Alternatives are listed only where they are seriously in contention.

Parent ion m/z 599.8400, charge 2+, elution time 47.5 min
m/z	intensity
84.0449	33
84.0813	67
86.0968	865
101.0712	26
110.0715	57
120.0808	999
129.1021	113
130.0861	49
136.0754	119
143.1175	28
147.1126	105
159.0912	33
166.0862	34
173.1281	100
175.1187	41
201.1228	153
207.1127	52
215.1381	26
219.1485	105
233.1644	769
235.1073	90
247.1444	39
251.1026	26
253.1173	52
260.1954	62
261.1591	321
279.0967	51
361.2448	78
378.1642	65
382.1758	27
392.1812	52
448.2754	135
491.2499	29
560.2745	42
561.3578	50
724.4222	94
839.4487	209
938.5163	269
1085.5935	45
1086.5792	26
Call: LFVDYLSTLK
Confidence: 99%
Competing matches: none in contention
Share of listed intensity explained: 90%
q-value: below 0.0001
Precursor neutral mass: 1197.665 Da
Fragment assignments:
m/z 147.1126: y1
m/z 260.1954: y2
m/z 361.2448: y3
m/z 448.2754: y4
m/z 561.3578: y5
m/z 724.4222: y6
m/z 839.4487: y7
m/z 938.5163: y8
m/z 1085.5935: y9
m/z 261.1591: b2
m/z 129.1021: y1-H2O
m/z 130.0861: y1-NH3
m/z 233.1644: a2
m/z 173.1281: int. LS-CO
m/z 201.1228: int. LS
m/z 215.1381: int. TL
m/z 219.1485: int. FV-CO
m/z 247.1444: int. FV
m/z 251.1026: int. DY-CO
m/z 279.0967: int. DY
m/z 378.1642: int. VDY
m/z 392.1812: int. DYL
m/z 491.2499: int. VDYL
m/z 84.0813: K-NH3 immonium
m/z 86.0968: L/I immonium
m/z 120.0808: F immonium
m/z 136.0754: Y immonium

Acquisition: Digestion: trypsin. Instrument for these spectra: Q Exactive.